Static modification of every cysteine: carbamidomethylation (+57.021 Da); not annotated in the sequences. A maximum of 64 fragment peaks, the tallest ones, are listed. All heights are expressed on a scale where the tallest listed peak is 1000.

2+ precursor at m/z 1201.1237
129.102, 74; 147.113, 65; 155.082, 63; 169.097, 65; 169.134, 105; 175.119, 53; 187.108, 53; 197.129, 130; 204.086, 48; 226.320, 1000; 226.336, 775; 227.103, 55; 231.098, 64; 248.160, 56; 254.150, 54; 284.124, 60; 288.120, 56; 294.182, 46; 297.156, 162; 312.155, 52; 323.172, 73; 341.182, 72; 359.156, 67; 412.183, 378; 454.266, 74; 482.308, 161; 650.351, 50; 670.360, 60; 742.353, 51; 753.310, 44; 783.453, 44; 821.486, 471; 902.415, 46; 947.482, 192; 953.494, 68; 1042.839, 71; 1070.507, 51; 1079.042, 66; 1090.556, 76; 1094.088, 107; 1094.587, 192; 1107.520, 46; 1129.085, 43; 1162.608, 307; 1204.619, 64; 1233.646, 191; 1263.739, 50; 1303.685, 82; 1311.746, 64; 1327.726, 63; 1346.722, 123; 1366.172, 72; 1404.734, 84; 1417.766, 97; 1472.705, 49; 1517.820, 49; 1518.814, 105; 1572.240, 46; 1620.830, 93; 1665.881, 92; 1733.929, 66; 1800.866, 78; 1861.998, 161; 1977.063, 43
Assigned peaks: 821.486 = y7, 412.183 = internal-PAQD, 1162.608 = y10, 1233.646 = y11, 297.156 = b4, 1861.998 = y17, 482.308 = y4, 1346.722 = y12, 1518.814 = y14, 1417.766 = y13, 1665.881 = y15, 175.119 = y1, 312.155 = internal-DPV
ID: GAPAQDPVFTALAPEDPLEPLPR
Confidence: 0.98
Mods: none
Precursor mass error: +0.1 ppm
Share of listed intensity explained: 31%
Cleavages seen: 11 of 22
From protein: UPF0449 protein C19orf25 homolog (Q6AY72)
Location: 29-51
Protein's organism: Rattus norvegicus
Neutral mass: 2400.233 Da

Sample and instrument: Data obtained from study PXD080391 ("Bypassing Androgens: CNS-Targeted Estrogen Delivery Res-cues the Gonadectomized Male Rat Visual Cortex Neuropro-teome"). This one is from Rattus norvegicus. Sample conditions: strain: Brown Norway; material: visual cortex. Protease used: trypsin. Data acquired on Orbitrap Exploris 480.